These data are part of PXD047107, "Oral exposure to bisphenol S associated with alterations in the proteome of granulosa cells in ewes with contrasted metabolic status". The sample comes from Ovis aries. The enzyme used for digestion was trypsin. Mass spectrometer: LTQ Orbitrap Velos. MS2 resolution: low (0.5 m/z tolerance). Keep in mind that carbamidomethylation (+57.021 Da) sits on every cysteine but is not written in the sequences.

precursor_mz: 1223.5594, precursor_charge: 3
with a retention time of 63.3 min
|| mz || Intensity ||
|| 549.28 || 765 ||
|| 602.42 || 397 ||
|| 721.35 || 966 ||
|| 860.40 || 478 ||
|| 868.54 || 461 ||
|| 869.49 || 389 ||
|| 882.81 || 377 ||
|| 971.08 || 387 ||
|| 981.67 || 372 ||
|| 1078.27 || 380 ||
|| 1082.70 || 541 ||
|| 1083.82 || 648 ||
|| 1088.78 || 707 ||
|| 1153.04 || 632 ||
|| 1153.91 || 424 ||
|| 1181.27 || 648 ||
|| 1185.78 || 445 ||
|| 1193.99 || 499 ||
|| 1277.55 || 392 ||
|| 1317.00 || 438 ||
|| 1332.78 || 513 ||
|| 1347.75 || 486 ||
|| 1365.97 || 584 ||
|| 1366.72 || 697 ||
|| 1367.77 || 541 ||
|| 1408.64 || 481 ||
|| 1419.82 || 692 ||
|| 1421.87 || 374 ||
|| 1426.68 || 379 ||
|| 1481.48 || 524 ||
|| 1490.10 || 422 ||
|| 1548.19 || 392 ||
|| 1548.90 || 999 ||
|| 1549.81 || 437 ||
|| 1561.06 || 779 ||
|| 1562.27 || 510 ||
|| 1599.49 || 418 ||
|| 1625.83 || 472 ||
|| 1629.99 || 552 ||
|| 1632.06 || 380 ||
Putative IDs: {"ELTEFAKTCVADESHAGCDKSLHTLFGDELCK": "90%"}
Calculated monoisotopic mass: 3667.6593 Da | Mass error: -0.8 ppm | Precursor neutral mass: 3667.656 Da | Residues whose order the peaks leave open: E1-A6, K7-K20, L22-H23, G27-D28, E29-K32
Fragment ions: y4 = 549.28 | y6 = 721.35 | y7 = 868.54 | y8 = 981.67 | y9 = 1082.70 | y11 = 1332.78 | y12 = 1419.82 | y26^2+ = 1490.10 | b28^2+ = 1561.06